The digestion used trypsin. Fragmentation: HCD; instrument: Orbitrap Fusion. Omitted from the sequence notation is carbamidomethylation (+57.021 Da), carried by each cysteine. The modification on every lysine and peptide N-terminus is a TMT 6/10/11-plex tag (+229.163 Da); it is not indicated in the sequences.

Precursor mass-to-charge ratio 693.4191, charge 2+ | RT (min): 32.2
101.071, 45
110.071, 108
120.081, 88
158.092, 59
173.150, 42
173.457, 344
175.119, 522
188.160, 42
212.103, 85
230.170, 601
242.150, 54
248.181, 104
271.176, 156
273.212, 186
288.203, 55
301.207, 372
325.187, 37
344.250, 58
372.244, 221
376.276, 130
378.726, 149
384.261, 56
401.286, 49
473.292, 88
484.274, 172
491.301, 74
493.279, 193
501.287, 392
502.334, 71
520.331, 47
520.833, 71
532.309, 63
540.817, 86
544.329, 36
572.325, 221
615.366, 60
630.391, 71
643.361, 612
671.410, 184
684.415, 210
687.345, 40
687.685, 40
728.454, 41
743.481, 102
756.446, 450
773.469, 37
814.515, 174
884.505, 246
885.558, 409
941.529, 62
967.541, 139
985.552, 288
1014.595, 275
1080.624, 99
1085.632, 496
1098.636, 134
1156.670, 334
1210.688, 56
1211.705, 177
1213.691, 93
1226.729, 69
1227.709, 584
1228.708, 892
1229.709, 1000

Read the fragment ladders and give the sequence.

With a charge of 2+, the precursor at m/z 693.4191 amounts to 1384.824 Da as a neutral molecule.

y ions: C-terminus first, starting mass water plus a proton (19.018):
y1 175.119: +156.101 = R
y2 288.203: +113.084 = L/I
y3 401.286: +113.083 = L/I
y4 502.334: +101.048 = T
y5 630.391: +128.057 = Q
y6 743.481: +113.090 = L/I
y7 814.515: +71.034 = A
y8 885.558: +71.043 = A
y9 1014.595: +129.037 = E
y10 1085.632: +71.037 = A
What is left from the last y ion to MH+: 300.20 = A with the terminal +229.16

b ladder from the N-terminus, baseline proton = 1.007:
b1 301.207: +300.200 = A with the terminal +229.16
b2 372.244: +71.037 = A
b3 501.287: +129.043 = E
b4 572.325: +71.038 = A
b5 643.361: +71.036 = A
b6 756.446: +113.085 = L/I
b7 884.505: +128.059 = Q
b8 985.552: +101.047 = T
b9 1098.636: +113.084 = L/I
MH+ minus water minus the last b ion: 269.18 = a gap consistent with L/I + R

matched_peptide = AAEAALQTLLR; calculated_mass = 1384.824 Da. The mass differences alone cannot distinguish L from I.

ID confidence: 99%
Interpreted peaks:
mz,ion
175.119,y1+
288.203,y2+
401.286,y3+
502.334,y4+
630.391,y5+
743.481,y6+
814.515,y7+
885.558,y8+
1014.595,y9+
1085.632,y10+
301.207,b1+
372.244,b2+
501.287,b3+
572.325,b4+
643.361,b5+
756.446,b6+
884.505,b7+
985.552,b8+
1098.636,b9+
158.092,y1-NH3+
271.176,y2-NH3+
384.261,y3-NH3+
967.541,b8-H2O+
1080.624,b9-H2O+
273.212,a1+
344.250,a2+
473.292,a3+
544.329,a4+
615.366,a5+
728.454,a6+
684.415,parent-H2O++
242.150,int(LQ)
101.071,imm. Q
230.170,tag ion